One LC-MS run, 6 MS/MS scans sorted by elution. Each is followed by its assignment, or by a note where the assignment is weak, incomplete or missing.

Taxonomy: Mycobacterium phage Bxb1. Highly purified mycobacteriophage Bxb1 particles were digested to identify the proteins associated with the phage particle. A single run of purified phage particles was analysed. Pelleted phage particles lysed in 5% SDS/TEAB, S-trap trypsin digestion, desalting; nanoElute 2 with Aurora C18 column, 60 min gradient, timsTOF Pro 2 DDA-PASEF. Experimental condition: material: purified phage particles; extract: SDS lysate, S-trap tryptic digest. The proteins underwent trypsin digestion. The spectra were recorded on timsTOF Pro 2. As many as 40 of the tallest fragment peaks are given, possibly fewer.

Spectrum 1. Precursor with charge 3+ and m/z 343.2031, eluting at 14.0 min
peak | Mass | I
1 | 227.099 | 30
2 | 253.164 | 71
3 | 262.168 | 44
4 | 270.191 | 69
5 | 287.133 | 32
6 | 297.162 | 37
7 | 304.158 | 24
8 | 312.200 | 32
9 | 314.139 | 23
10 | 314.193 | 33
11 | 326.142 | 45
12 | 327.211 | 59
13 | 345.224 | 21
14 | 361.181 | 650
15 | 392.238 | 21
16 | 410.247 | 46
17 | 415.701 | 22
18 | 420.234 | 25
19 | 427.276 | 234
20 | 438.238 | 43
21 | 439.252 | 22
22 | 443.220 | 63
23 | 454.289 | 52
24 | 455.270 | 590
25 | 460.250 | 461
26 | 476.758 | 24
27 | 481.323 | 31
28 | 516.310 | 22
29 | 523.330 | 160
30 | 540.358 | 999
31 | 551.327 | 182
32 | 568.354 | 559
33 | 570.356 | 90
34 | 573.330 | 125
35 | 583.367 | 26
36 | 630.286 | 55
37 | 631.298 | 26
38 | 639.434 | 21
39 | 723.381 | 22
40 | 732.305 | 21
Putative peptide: LRGQLVGER, very strong
Backbone bonds with an ion: 6 of 8
Precursor neutral mass: 1026.587 Da
Residues the ladder does not order: L1-R2, E8-R9
Explained peaks: {"540.358": "a5", "361.181": "y3", "455.270": "b4", "568.354": "b5", "460.250": "y4", "427.276": "a4", "551.327": "b5-NH3", "573.330": "y5", "253.164": "b2-NH3", "270.191": "b2", "443.220": "y4-NH3", "327.211": "b3", "438.238": "b4-NH3", "287.133": "y2-NH3", "304.158": "y2"}

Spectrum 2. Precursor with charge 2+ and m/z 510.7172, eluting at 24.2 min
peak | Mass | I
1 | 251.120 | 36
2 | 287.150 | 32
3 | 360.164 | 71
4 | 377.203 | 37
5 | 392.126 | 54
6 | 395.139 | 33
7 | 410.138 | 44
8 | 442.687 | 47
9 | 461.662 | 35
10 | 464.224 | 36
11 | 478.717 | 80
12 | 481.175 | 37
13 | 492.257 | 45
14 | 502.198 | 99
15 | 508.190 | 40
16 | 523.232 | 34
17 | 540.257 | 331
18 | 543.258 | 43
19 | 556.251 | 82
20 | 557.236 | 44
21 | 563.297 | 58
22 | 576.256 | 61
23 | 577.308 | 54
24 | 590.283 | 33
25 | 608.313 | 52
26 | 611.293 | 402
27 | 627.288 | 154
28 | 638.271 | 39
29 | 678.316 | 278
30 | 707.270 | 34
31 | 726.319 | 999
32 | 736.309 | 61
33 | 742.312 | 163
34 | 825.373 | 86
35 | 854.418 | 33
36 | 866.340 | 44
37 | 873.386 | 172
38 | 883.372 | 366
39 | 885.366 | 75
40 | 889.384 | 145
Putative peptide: M(ox)FDAYMAR, very strong
Backbone bonds with an ion: 4 of 7
Precursor neutral mass: 1019.420 Da
Residues the ladder does not order: Y5-R8
Explained peaks: {"726.319": "y6", "611.293": "y5", "540.257": "y4", "873.386": "y7", "502.198": "parent-NH3^2", "478.717": "parent-CH4SO^2", "360.164": "y3-NH3", "392.126": "b3-H2O", "410.138": "b3", "481.175": "b4", "523.232": "y4-NH3"}

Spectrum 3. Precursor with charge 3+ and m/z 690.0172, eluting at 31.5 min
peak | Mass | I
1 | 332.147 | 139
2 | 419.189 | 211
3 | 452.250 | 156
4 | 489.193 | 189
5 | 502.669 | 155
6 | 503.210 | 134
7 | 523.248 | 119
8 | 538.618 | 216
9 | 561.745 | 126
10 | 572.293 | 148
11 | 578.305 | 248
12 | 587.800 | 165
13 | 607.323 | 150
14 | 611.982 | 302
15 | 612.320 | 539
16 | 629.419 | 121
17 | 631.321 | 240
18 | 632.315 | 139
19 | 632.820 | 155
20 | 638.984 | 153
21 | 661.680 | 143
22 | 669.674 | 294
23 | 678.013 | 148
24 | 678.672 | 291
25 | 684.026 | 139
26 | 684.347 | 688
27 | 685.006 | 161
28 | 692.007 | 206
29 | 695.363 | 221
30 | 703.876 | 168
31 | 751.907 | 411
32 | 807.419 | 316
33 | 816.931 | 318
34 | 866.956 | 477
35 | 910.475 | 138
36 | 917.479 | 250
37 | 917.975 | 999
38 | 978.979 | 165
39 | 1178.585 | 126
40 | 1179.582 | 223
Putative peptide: SFTTELKSGSEVVWRGER, strong
Backbone bonds with an ion: 6 of 17
Precursor neutral mass: 2067.030 Da
Residues the ladder does not order: S1-F2, T4-E5, G9-R18
Explained peaks: {"684.347": "parent-NH3^3", "612.320": "y16^3 M+1", "866.956": "y15^2", "751.907": "y13^2", "807.419": "b7", "611.982": "y16^3", "917.479": "y16^2", "578.305": "y15^3", "631.321": "y11^2", "695.363": "y12^2", "419.189": "b4-H2O", "587.800": "y10^2", "332.147": "int. TTE", "684.026": "parent-H2O^3"}

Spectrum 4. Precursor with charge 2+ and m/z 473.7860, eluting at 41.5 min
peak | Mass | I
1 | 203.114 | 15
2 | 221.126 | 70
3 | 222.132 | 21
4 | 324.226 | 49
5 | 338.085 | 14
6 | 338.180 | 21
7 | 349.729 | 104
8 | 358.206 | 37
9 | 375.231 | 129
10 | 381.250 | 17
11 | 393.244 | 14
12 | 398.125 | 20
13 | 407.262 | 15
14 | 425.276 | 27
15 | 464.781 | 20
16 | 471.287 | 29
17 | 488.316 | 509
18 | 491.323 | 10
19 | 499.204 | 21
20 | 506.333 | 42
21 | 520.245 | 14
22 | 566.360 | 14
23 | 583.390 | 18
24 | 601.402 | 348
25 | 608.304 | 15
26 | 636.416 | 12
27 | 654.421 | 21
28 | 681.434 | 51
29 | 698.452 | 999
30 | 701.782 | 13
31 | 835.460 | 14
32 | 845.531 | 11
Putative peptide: TFPLITVR, very strong
Backbone bonds with an ion: 5 of 7
Precursor neutral mass: 945.557 Da
Residues the ladder does not order: T6-R8
Explained peaks: {"698.452": "y6", "488.316": "y4", "601.402": "y5", "375.231": "y3", "349.729": "y6^2", "221.126": "a2", "681.434": "y6-NH3", "324.226": "int. PLI", "358.206": "y3-NH3", "471.287": "y4-NH3", "425.276": "int. PLIT", "464.781": "parent-H2O^2", "583.390": "y5-H2O", "845.531": "y7"}

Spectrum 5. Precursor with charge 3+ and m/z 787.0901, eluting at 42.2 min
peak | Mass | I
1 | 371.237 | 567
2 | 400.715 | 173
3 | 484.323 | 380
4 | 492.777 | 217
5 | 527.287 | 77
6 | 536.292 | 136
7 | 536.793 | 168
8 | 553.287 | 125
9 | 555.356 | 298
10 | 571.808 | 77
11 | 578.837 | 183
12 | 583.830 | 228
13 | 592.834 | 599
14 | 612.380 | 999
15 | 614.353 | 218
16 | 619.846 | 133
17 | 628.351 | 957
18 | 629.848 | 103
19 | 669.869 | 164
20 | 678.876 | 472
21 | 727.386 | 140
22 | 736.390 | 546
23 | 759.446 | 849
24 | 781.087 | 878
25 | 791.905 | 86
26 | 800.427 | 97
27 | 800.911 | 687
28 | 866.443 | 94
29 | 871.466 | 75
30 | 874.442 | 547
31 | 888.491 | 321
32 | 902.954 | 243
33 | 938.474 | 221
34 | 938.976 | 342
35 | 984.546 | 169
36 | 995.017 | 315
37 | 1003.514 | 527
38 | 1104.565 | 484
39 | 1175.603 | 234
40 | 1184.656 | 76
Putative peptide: ASLKREDAISLATDEFGALPVR, very strong
Backbone bonds with an ion: 13 of 21
Precursor neutral mass: 2358.248 Da
Residues the ladder does not order: A1-D7, P20-R22
Explained peaks: {"612.380": "y6", "628.351": "b12^2", "781.087": "parent-H2O^3", "759.446": "y7", "800.911": "b15^2", "592.834": "b11^2", "371.237": "y3", "874.442": "b16^2", "736.390": "b14^2", "1003.514": "y9", "1104.565": "y10", "678.876": "b13^2", "484.323": "y4", "938.976": "b18^2 M+1", "888.491": "y8", "995.017": "b19^2", "555.356": "y5", "902.954": "b17^2", "1175.603": "y11", "583.830": "b11-H2O^2", "938.474": "b18^2", "492.777": "b9^2", "400.715": "b7^2", "984.546": "b9", "536.793": "b10^2 M+1", "669.869": "b13-H2O^2", "727.386": "b14-H2O^2", "536.292": "b10^2", "800.427": "b7", "791.905": "b15-H2O^2", "527.287": "b10-H2O^2", "1184.656": "b11", "871.466": "b8"}

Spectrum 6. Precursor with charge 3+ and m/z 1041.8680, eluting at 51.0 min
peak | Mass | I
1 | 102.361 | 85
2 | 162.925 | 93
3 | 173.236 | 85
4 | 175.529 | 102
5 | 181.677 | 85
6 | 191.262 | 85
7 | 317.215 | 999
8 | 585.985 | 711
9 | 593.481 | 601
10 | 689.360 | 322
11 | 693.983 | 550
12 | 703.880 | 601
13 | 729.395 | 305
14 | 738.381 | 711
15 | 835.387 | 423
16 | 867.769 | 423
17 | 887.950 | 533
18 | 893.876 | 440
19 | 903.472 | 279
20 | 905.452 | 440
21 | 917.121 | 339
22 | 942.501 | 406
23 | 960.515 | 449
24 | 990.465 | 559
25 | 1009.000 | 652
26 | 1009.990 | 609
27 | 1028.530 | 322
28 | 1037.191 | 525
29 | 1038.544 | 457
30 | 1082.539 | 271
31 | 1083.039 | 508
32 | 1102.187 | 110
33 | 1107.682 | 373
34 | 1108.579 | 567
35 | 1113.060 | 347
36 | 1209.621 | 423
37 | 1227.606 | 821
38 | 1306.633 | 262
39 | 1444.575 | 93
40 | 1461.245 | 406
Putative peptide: LKPAFDGLKESMSAAVENQFGPVFDQLGK, weak
Precursor neutral mass: 3122.582 Da
Explained peaks: {"317.215": "y3", "738.381": "b14^2", "1009.000": "b19^2", "887.950": "b17^2", "1083.039": "b20^2 M+1", "960.515": "y9", "942.501": "y9-H2O", "689.360": "y6-H2O", "729.395": "b7", "1082.539": "b20^2"}